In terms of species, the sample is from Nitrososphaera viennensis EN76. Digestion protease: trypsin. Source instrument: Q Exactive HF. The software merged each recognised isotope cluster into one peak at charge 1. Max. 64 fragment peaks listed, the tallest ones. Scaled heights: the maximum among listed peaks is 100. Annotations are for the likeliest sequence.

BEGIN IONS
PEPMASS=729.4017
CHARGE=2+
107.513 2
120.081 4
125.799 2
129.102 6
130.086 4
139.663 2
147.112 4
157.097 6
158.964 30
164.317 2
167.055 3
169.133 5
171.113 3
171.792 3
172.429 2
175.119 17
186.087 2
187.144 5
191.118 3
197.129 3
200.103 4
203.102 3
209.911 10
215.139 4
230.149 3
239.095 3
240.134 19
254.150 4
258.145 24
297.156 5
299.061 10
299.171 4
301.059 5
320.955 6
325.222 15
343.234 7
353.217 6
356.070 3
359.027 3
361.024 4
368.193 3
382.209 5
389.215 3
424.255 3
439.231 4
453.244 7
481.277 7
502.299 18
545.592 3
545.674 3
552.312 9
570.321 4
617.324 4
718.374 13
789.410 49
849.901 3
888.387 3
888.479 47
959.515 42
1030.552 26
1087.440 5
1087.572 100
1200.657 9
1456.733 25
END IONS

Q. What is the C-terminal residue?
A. R, that is, arginine.

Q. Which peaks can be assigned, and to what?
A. 175.119 -> y1 +R | 389.215 -> y3 +VD | 502.299 -> y4 +L | 617.324 -> y5 +D | 718.374 -> y6 +T | 789.410 -> y7 +A | 888.479 -> y8 +V | 959.515 -> y9 +A | 1030.552 -> y10 +A | 1087.572 -> y11 +G | 1200.657 -> y12 +I | 157.097 -> b2 +VG | 258.145 -> b3 +T | 570.321 -> b7 | 240.134 -> b3-18 | 353.217 -> b4-18 | 481.277 -> b6-18 | 552.312 -> b7-18 | 129.102 -> a2 | 230.149 -> a3 | 171.113 -> int(IG) | 187.144 -> int(TI-28) | 197.129 -> int(TI-18) | 200.103 -> int(GAA) | 215.139 -> int(TI) | 299.171 -> int(GAAV)

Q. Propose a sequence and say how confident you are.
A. VGTIGAAVATDLVDR
Conf.: very strong, 99%
Also possible: none

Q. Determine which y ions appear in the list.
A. y1, y3, y4, y5, y6, y7, y8, y9, y10, y11 and y12.

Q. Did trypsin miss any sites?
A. None were missed.